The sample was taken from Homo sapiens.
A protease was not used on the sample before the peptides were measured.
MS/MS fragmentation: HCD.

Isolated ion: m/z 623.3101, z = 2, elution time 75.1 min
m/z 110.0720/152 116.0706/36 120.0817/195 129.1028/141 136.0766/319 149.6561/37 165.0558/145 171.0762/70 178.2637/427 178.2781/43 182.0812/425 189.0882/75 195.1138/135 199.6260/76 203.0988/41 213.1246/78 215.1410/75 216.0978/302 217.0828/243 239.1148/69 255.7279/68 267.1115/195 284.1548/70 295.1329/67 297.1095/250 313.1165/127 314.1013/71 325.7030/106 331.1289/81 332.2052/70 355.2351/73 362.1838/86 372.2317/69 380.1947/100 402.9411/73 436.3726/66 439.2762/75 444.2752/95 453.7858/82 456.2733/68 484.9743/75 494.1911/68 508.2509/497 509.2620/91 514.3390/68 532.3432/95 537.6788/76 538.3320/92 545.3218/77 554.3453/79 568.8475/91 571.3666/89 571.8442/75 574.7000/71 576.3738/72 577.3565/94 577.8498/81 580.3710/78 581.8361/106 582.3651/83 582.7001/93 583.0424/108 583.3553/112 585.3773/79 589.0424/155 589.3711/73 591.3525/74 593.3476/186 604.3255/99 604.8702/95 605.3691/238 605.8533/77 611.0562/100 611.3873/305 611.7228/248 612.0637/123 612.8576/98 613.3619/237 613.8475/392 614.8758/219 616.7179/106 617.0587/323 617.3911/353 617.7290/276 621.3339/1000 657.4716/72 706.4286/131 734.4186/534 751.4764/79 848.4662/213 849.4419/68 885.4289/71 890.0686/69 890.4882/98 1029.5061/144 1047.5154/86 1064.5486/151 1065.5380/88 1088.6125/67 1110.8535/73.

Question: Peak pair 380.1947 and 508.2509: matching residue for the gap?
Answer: Observed difference: 128.0562. Matching residue: glutamine (Q). Residue mass: 128.0586.

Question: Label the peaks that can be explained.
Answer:
m/z 182.0812: y1
m/z 297.1095: y2
m/z 267.1115: b2
m/z 380.1947: b3
m/z 508.2509: b4
m/z 621.3339: b5
m/z 734.4186: b6
m/z 848.4662: b7
m/z 1064.5486: b9
m/z 494.1911: y4-H2O
m/z 362.1838: b3-H2O
m/z 1047.5154: b9-NH3
m/z 239.1148: a2
m/z 593.3476: a5
m/z 706.4286: a6
m/z 313.1165: int(NTD-H2O)
m/z 331.1289: int(NTD)
m/z 355.2351: int(LQL)
m/z 110.0720: imm(H)
m/z 136.0766: imm(Y)

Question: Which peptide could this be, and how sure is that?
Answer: HELQLLNTDY
P(correct): 0.99

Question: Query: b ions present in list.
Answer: b2, b3, b4, b5, b6, b7 and b9.

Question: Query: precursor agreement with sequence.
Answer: Error +1.5 ppm vs. calculated m/z 623.3091.

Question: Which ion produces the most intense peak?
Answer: The m/z 621.3339 peak is b5, meaning the first 5 residues (HELQL), charge 1+.